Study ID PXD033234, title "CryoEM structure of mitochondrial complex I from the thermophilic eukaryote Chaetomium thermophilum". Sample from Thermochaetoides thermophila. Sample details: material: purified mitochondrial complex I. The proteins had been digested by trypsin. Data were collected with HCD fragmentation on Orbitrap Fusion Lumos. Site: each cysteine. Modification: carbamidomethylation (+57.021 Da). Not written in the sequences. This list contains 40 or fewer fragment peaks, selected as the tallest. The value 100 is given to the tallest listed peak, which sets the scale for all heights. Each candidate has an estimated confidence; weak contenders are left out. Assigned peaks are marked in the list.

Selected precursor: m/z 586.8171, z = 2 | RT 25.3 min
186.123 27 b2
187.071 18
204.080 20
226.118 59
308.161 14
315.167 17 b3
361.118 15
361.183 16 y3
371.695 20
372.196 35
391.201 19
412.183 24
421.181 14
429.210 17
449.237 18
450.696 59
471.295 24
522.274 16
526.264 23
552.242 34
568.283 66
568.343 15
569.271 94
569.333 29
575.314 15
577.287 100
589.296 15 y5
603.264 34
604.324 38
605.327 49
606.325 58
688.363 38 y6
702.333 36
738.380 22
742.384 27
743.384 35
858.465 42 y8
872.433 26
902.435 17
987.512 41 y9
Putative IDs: {"GKEGIVEVEGR": "confident, 99%"}
Mods: none
Monoisotopic mass: 1171.6197 Da
Error: -0.0 ppm
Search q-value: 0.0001
Protein match: J domain-containing protein (CTHT_0060520, G0SF21)
Location: 832-842
Neutral mass: 1171.620 Da
Order taken from the database: G1-K2, G4-I5, E7-V8, E9-R11